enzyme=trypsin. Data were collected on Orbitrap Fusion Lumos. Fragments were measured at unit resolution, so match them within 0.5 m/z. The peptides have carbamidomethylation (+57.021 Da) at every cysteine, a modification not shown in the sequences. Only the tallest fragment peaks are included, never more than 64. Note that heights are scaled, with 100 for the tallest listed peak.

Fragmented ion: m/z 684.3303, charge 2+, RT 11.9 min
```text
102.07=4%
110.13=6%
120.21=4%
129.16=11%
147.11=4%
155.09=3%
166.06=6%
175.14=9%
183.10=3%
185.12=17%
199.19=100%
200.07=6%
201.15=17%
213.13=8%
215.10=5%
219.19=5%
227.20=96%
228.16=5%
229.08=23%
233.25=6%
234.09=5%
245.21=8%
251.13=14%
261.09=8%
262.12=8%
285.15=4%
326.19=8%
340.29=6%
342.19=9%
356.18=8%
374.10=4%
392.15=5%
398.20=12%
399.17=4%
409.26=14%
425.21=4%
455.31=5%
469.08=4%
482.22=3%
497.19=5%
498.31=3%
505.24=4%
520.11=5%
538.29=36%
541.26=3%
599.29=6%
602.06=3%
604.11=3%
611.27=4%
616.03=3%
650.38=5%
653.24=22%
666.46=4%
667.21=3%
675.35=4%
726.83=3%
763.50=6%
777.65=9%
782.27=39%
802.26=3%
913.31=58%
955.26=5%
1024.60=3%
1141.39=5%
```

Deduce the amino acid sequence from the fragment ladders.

Since the precursor at m/z 684.3303 has charge 2+, its neutral mass is 1366.646 Da.

y series (read from the C-terminus; start 19.018, water plus a proton):
y1 175.14: +156.12 = R
y2 262.12: +86.98 = S
y3 409.26: +147.14 = F
y4 538.29: +129.03 = E
y5 653.24: +114.95 = D
y6 782.27: +129.03 = E
y7 913.31: +131.04 = M
y9 1141.39: +228.08 = a mass that would fit D + L/I, or E + V, or M + P, or N + N
Between the last y ion and the whole peptide (MH+): 226.26 = a mass that would fit E + P, or L/I + L/I

b ladder, read from the N-terminal end, beginning with a proton (1.007):
b2 227.20: +226.19 = a mass that would fit E + P, or L/I + L/I
b3 326.19: +98.99 = V
b4 455.31: +129.12 = E

Putting the steps together: <gap 226.19>VEMEDEFSR. This is not a full sequence.

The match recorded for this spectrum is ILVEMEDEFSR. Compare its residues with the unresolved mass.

226.19 = IL (calculated 226.168)
Total: 1366.644 Da calculated, 1366.646 Da from the precursor.

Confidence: 99%
Fragment ions: 175.14 = y1; 199.19 = a2; 227.20 = b2; 262.12 = y2; 326.19 = b3; 409.26 = y3; 455.31 = b4; 538.29 = y4; 653.24 = y5; 675.35 = precursor-H2O²⁺; 782.27 = y6; 913.31 = y7; 1141.39 = y9